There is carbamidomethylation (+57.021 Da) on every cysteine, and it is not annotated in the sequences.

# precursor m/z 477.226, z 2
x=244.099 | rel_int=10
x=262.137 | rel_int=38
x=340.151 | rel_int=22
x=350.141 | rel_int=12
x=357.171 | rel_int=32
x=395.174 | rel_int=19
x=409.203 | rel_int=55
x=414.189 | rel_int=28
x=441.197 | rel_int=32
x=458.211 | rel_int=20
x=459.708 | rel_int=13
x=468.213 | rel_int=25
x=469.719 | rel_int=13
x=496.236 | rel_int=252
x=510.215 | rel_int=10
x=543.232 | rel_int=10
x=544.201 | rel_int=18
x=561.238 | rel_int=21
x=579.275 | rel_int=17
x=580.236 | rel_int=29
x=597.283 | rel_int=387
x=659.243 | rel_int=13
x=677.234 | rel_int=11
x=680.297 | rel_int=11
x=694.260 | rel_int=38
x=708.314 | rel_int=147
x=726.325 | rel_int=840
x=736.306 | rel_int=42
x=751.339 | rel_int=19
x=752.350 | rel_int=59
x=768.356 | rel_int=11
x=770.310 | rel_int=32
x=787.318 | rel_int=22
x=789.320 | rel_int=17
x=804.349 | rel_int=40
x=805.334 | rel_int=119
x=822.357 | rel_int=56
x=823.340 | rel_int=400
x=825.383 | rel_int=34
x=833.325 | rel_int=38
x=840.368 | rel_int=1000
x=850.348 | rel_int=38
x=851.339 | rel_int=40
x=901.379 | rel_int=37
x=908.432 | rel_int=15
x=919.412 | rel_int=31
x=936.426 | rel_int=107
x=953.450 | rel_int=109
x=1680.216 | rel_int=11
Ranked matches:
1) LNETSFDK (99%)
Theoretical neutral mass: 952.4502 Da
Share of listed intensity explained: 77%
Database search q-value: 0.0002
Protein match: Translationally-controlled tumor protein homolog (PDIGIT_LOCUS9633, A0A9W4XQ00)
Position in protein: 113-120
Species: Periconia digitata
Observed mass: 952.437 Da
Order taken from the database: D7-K8
Peak assignments: 262.14 y2+, 409.20 y3+, 496.24 y4+, 597.28 y5+, 726.33 y6+, 840.37 y7+, 357.17 b3+, 579.28 y5-H2O+, 708.31 y6-H2O+, 822.36 y7-H2O+, 823.34 y7-NH3+, 340.15 b3-NH3+, 441.20 b4-NH3+, 953.45 prec+

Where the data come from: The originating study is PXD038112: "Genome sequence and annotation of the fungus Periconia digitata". The sample analysed here came from Periconia digitata. The sample: strain: Y3 (CNCM I-4278); material: mycelium. Protein digestion was performed with trypsin. Recorded on timsTOF Pro.